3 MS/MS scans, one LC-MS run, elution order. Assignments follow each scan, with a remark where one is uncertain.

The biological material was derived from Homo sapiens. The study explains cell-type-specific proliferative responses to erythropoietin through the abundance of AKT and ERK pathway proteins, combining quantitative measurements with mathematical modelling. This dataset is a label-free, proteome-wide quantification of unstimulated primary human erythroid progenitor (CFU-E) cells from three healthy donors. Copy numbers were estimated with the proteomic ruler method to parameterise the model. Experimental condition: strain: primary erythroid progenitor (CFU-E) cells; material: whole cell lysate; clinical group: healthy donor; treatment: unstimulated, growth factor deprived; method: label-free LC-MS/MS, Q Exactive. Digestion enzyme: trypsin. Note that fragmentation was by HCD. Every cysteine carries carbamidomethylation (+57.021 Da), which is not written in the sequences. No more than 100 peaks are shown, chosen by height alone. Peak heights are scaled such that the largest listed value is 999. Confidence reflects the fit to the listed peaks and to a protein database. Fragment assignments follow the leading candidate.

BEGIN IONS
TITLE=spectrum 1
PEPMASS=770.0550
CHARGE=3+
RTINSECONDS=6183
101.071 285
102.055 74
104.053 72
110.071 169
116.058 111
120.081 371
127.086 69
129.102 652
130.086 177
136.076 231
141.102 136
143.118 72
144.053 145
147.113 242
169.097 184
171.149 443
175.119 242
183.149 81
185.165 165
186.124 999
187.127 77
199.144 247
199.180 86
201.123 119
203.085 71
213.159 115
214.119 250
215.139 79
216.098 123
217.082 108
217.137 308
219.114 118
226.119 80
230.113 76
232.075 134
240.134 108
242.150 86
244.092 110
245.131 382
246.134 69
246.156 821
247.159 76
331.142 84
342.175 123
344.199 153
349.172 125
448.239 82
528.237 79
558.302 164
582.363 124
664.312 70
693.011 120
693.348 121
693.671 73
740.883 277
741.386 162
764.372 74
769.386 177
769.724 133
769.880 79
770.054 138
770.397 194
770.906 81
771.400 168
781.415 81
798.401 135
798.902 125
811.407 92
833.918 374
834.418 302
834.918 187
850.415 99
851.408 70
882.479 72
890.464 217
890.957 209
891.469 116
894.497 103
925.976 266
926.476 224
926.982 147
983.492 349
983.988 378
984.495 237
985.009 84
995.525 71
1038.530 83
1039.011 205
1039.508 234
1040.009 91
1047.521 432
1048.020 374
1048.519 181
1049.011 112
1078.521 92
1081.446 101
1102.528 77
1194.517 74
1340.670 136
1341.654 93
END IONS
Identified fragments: 186.124 a2+ | 246.156 y2+ | 1047.521 y19++ | 983.988 y18++ M+1 | 1048.020 y19++ M+1 | 833.918 y15++ | 983.492 y18++ | 834.418 y15++ M+1 | 101.071 Imm-Q | 740.883 y13++ | 925.976 y17++ | 214.119 b2+ | 175.119 y1+ | 984.495 y18++ M+2 | 1039.508 y19-NH3++ M+1 | 926.476 y17++ M+1 | 890.464 y16++ | 1039.011 y19-NH3++ | 834.918 y15++ M+2 | 1048.519 y19++ M+2 | 110.071 Imm-H | 741.386 y13++ M+1 | 926.982 y17++ M+2 | 770.054 precursor+++ M+1 | 798.401 y14++ | 769.724 precursor+++ | 798.902 y14++ M+1 | 342.175 b3+ | 1049.011 y19++ M+3 | 1040.009 y19-NH3++ M+2 | 528.237 b5+ | 187.127 a2+ M+1 | 247.159 y2+ M+1 | 102.055 Imm-E
Putative IDs:
- NVQDAIADAEQRGEHALKDAR selected as M+1, probability 0.90
Theoretical neutral mass: 2306.1363 Da
Species: Homo sapiens

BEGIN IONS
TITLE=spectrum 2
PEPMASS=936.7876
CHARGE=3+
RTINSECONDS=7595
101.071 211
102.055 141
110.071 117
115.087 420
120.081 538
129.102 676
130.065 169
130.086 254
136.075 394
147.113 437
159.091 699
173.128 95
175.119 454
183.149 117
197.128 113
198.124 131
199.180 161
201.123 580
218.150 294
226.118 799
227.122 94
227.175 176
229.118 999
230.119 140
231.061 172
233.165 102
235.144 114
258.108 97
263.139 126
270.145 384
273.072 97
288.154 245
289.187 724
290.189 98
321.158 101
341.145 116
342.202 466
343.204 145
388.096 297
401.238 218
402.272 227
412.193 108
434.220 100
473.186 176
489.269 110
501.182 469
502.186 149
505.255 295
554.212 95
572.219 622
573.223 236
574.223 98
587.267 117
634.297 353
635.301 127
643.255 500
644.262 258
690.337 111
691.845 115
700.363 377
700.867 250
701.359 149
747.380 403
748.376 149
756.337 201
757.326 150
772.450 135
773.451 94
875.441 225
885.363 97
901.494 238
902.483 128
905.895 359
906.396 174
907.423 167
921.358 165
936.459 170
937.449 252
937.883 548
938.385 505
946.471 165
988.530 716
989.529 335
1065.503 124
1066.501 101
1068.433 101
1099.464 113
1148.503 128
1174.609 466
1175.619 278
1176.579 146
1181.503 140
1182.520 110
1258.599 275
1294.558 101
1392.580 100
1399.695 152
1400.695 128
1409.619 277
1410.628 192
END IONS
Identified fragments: 229.118 b2+ | 289.187 y3+ | 988.530 y9+ | 159.091 Imm-W | 129.102 y1-H2O+ | 201.123 a2+ | 120.081 Imm-F | 1174.609 y10+ | 342.202 b3+ | 147.113 y1+ | 700.363 y12++ | 989.529 y9+ M+1 | 218.150 y2+ | 1175.619 y10+ M+1 | 1409.619 b12+ | 130.086 y1-NH3+ | 700.867 y12++ M+1 | 901.494 y8+ | 402.272 y4+ | 101.071 Imm-Q | 1410.628 b12+ M+1 | 343.204 b3+ M+1 | 102.055 Imm-E | 230.119 b2+ M+1 | 772.450 y7+ | 341.145 int DPQ | 691.845 y12-NH3++ | 489.269 b4+ | 290.189 y3+ M+1 | 773.451 y7+ M+1
Putative IDs:
- VELFFKDDANN[+0.9840]DPQWSEEQLIAAK, probability 0.55
- VELFFKDDAN[+0.9840]NDPQWSEEQLIAAK, probability 0.40
Too few site-determining ions to place the modification firmly.
Species: Homo sapiens
Another precursor seems to contribute: SSILLDVKPWDDETDM[+15.9949]AQLEACVR, 3+, precursor 936.45. Ions: 175.119 y1+ | 288.154 b3+ | 401.238 b4+ | 434.220 y3+ | 505.255 y4+ | 634.297 y5+ | 747.380 y6+ | 875.441 y7+ | 946.471 y8+

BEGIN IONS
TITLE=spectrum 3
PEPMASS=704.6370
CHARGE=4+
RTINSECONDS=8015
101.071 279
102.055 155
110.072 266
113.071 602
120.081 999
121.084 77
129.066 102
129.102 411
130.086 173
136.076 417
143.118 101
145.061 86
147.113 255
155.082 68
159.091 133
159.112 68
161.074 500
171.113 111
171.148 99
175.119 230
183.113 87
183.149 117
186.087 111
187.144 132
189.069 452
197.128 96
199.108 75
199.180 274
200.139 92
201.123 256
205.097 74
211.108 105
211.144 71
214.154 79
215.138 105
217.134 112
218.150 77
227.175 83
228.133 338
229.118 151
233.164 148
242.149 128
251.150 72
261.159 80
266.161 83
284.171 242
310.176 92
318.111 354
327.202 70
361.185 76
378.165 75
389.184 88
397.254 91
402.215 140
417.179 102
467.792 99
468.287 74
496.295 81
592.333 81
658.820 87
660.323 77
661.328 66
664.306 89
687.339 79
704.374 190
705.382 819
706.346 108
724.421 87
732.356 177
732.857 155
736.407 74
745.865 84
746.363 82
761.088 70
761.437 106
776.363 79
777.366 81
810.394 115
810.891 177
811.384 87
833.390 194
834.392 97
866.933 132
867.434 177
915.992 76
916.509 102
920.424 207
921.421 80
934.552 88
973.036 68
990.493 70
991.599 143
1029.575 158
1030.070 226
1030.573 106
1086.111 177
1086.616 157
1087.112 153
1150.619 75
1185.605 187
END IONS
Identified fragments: 161.074 a2+ | 189.069 b2+ | 129.102 y1-H2O+ | 318.111 b3+ | 101.071 Imm-Q | 110.072 Imm-H | 147.113 y1+ | 284.171 y2+ | 1030.070 y18++ M+1 | 1086.111 y19++ | 130.086 y1-NH3+ | 1029.575 y18++ | 1086.616 y19++ M+1 | 102.055 Imm-E | 1087.112 y19++ M+2 | 991.599 y9+ | 242.149 y6+++ | 1030.573 y18++ M+2 | 417.179 b4+ | 467.792 y8++ | 397.254 y3+ | 934.552 y8+ | 389.184 a4+ | 724.421 y19+++ | 266.161 y2-H2O+ | 496.295 y9++ | 915.992 y16++ | 327.202 int VVQ
Putative IDs:
- GMEVVQLNLSRPIEEQGPLDVIIHK selected as M+1, probability 0.90
Theoretical neutral mass: 2813.5109 Da
Species: Homo sapiens